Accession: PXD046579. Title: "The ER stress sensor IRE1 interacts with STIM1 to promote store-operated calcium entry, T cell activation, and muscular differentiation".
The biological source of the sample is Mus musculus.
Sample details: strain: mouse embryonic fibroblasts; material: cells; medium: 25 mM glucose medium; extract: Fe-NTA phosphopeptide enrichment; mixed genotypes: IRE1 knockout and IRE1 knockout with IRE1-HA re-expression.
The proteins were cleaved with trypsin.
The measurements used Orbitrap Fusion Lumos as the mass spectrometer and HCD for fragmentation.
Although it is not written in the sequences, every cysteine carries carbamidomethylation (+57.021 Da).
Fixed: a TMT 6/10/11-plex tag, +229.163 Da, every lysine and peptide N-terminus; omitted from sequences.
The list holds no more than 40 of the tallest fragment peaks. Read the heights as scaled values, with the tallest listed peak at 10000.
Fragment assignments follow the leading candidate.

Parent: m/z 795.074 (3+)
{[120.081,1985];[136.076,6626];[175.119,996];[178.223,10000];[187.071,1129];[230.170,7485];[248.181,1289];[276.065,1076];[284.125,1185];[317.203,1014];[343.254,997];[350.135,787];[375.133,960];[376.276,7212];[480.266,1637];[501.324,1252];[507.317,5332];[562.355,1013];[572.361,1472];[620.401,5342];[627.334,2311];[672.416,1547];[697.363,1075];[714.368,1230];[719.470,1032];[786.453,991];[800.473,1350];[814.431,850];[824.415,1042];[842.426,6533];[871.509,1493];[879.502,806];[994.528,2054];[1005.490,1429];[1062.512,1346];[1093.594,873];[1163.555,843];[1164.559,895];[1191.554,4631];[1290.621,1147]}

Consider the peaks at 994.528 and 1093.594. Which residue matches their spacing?
The difference is 99.066, which corresponds to valine (V), residue mass 99.068.

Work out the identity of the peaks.
m/z 230.170: intact tag
m/z 376.276: y1
m/z 136.076: imm Y
m/z 842.426: b5
m/z 620.401: y3
m/z 507.317: y2
m/z 1191.554: b8
m/z 627.334: b3
m/z 994.528: y6
m/z 120.081: imm F
m/z 480.266: b2
m/z 1005.490: b6
m/z 1062.512: b7
m/z 714.368: b4
m/z 1290.621: b9
m/z 187.071: internal-GE
m/z 276.065: internal-DC
m/z 824.415: b5-18
m/z 719.470: y4
m/z 317.203: b1
m/z 375.133: internal-VDC
m/z 1164.559: a8 13C
m/z 1093.594: y7
m/z 814.431: a5
m/z 1163.555: a8
m/z 879.502: y5
m/z 350.135: internal-YGE

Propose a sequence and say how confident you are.
SYFSQYGEVVDCVIMK 99%

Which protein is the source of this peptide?
DAZ-associated protein 1 (Dazap1, Q9JII5), residues 28 to 43.

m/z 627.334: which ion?
m/z 627.334 is identified as b3, representing the first 3 residues (SYF), charge 1+.

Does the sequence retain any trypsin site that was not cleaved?
Count: 0.

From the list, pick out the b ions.
b1, b2, b3, b4, b5, b6, b7, b8 and b9.